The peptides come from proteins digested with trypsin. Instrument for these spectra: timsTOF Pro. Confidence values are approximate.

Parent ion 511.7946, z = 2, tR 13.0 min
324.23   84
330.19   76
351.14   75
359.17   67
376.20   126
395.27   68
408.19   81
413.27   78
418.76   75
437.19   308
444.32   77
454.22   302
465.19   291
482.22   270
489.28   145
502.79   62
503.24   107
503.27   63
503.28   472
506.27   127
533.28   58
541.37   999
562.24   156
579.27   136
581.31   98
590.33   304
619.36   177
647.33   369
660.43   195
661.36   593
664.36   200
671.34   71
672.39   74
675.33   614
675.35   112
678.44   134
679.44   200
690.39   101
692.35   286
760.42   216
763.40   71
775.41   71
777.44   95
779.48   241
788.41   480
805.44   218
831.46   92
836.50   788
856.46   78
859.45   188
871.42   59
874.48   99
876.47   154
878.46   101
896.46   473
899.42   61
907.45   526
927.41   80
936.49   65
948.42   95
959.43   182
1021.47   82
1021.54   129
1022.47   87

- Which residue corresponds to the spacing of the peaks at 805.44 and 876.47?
  Gap 71.03: alanine (A), residue mass 71.04.

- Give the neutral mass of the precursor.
  Taking the proton mass 1.00728 off the m/z and then multiplying by 2 gives 1021.575 Da.

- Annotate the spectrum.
  y4 = 444.32 | y5 +P = 541.37 | y6 +H = 678.44 | y7 +T = 779.48 | y8 +G = 836.50 | y8²⁺ = 418.76 | b4 = 482.22 | b5 +P = 579.27 | b6 +L = 692.35 | b7 +L = 805.44 | b8 +A = 876.47 | a4 = 454.22 | a6 = 664.36 | a7 = 777.44 | precursor-H2O²⁺ = 502.79 | precursor-NH3²⁺ = 503.28 | internal PLL = 324.23 | internal PLLA = 395.27

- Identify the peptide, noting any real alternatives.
  1. WGTHPLLAK | 99%

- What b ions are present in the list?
  b4, b5, b6, b7 and b8.

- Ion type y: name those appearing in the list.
  y4, y5, y6, y7 and y8.

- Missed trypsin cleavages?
  It has none.